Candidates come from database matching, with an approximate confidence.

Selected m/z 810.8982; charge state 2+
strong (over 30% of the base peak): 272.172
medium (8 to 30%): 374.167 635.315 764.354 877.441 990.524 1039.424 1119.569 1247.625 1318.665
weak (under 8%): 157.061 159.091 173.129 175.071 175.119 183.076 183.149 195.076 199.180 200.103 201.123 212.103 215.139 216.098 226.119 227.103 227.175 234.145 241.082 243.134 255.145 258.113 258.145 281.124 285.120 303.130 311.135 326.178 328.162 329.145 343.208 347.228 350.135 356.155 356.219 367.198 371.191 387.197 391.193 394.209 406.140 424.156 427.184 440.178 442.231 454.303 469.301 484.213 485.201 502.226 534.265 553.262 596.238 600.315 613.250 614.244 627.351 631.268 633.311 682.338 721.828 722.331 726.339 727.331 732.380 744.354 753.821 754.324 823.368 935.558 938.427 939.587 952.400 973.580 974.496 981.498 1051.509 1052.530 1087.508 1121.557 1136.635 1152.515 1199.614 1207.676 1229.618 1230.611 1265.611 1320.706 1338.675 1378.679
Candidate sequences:
1) SSQAQEILETFDPR	0.99
Elemental formula: C69H109N19O26 | Monoisotopic mass: 1619.7791 Da | Precursor mass error: +1.7 ppm | Backbone bonds with an ion: 12 of 13 | Protein: Lon protease (lon, O66605) | Precursor neutral mass: 1619.782 Da | Order taken from the database: none
Peak labels:
ion	m/z
y(2)+	272.172
y(7)+	877.441
y(9)+	1119.569
y(8)+	990.524
y(6)+	764.354
y(10)+	1247.625
b(4)+	374.167
y(11)+	1318.665
y(5)+	635.315
b(3)+	303.130
int(EI)	243.134
int(EIL)	356.219
b(6)+	631.268
y(1)+	175.119
b(3)-H2O+	285.120
int(QA)	200.103
y(2)-NH3+	255.145
b(5)+	502.226
int(EI-CO)	215.139
b(7)+	744.354
int(AQE-H2O)	311.135
int(AQE)	329.145
y(4)+	534.265
b(6)-NH3+	614.244
int(SQ)	216.098
int(AQEI)	442.231
b(7)-NH3+	727.331
int(QAQ)	328.162
int(QEI)	371.191
b(5)-NH3+	485.201
y(3)+	387.197
b(2)-H2O+	157.061
b(7)-H2O+	726.339
int(IL)	227.175
b(4)-H2O+	356.155
int(IL-CO)	199.180
y(10)-H2O+	1229.618
b(2)+	175.071
b(5)-H2O+	484.213
Likely interfering peptide: EFM(+15.99)PQEIVDLEEK, 2+, precursor 811.88. Ions: b(3)+ 424.156, y(5)+ 633.311, y(6)+ 732.380, y(10)+ 1199.614

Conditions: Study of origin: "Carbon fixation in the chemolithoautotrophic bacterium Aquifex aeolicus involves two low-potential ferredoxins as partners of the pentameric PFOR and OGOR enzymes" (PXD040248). Taxonomy: Aquifex aeolicus. The sample: strain: VF5; material: cells; medium: SME mineral medium with thiosulfate under H2/CO2; time: late exponential phase; extract: total protein extract (5% SDS), S-Trap digestion. Proteolysis: trypsin. Acquisition details: instrument Q Exactive, fragmentation HCD.